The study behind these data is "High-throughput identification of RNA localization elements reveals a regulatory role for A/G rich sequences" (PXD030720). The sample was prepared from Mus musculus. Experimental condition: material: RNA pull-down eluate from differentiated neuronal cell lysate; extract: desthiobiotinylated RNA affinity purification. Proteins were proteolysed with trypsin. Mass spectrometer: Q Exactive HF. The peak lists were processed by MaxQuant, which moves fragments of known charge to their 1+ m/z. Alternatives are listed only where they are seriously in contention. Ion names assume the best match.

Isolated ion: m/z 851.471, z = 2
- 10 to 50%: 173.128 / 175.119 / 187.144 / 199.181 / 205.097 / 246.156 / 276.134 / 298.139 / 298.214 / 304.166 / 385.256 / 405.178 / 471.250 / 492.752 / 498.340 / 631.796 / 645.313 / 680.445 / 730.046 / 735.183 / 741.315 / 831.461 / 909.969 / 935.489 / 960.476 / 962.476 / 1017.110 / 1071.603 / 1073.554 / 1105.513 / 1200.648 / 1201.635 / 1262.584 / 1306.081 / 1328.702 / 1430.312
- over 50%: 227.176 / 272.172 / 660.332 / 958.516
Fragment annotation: {"y1": 175.12, "y2": 272.17, "y3": 385.26, "y4": 498.34, "y8": 958.52, "y9": 1071.60, "y10": 1200.65, "y11": 1328.70, "b2": 227.18, "y8-NH3++": 471.25, "a2": 199.18, "int(FQ)": 276.13, "int(FQE)": 405.18}
Proposed peptides: {"LLFQELQSMNIIPR": "almost certain"}
PTMs: none; Theoretical neutral mass: 1700.9284 Da; Matched intensity: 45%; Cleavages seen: 9 of 13; Stretches of unproven order: Q7-N10